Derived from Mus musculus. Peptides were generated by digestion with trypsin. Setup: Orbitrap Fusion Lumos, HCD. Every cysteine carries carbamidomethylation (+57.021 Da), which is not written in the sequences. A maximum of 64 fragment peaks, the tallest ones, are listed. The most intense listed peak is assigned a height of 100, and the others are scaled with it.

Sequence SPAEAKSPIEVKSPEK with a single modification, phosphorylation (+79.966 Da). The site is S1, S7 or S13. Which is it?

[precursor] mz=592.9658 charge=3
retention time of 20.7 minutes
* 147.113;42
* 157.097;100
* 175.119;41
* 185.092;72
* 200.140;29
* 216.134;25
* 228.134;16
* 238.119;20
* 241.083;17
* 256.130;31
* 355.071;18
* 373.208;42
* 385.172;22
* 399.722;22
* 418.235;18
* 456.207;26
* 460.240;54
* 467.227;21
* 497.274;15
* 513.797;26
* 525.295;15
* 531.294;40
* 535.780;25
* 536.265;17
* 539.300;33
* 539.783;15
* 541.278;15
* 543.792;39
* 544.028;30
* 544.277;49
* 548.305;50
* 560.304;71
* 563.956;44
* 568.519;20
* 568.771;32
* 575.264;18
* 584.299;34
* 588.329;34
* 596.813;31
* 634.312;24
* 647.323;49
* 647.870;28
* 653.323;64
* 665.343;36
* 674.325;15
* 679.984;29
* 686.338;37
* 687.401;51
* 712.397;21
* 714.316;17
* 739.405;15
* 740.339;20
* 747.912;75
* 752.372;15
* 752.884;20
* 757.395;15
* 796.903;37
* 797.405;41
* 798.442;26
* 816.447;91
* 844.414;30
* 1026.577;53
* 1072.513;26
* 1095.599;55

The answer is S7, corresponding to SPAEAKS[+79.9663]PIEVKSPEK. For b2 at 185.092, b6 at 584.299 and y14^2 at 796.903, S7 gives a match and placement on S1 gives none. Judged by y4 at 460.240, y7 at 816.447 and y9 at 1026.577, the fit is to S7 and not to S13.

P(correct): 99%
Assigned peaks: 157.10: a2, 816.45: y7, 747.91: y14-98^2, 185.09: b2, 560.30: p-98^3, 653.32: b7-98, 1095.60: y10-98, 460.24: y4, 1026.58: y9, 687.40: y6, 548.31: y10-98^2, 563.96: y15^3, 147.11: y1, 373.21: y3, 797.41: y14^2+i, 796.90: y14^2, 588.33: y5, 584.30: b6, 256.13: b3, 200.14: AK internal, 647.87: y12-98^2, 513.80: y9^2, 798.44: y7-18, 456.21: b5, 216.13: KS internal, 385.17: b4, 399.72: y7-18^2, 712.40: y13-98^2, 238.12: b3-18, 228.13: a3, 497.27: PAEAK internal, 752.37: y13-18^2